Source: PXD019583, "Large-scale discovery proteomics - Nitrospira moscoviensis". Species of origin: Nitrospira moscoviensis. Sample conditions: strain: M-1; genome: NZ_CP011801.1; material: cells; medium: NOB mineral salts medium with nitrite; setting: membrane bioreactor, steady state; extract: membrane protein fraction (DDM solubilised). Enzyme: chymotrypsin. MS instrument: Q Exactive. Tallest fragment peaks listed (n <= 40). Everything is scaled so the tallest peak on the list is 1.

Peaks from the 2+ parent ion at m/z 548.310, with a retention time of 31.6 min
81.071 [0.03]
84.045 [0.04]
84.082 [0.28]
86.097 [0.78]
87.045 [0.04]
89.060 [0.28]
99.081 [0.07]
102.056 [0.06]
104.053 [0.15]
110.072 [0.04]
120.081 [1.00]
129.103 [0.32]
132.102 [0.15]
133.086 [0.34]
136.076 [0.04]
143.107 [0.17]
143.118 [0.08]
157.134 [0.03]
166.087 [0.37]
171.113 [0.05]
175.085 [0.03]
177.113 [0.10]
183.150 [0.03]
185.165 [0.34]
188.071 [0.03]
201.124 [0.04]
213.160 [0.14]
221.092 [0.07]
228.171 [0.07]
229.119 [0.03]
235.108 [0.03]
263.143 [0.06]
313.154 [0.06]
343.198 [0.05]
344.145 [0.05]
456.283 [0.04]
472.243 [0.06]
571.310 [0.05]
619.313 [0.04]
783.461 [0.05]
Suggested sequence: VIVKDIDFF, unlikely
Fragment assignments: 120.08 = imm. F; 86.10 = imm. L/I; 166.09 = y_1; 185.17 = a_2; 84.08 = imm. K-NH3; 213.16 = b_2; 228.17 = internal VK; 313.15 = y_2; 472.24 = internal KDID; 344.15 = internal DID; 783.46 = b_7; 343.20 = internal VKD; 456.28 = internal IVKD; 201.12 = internal DI-CO; 229.12 = internal DI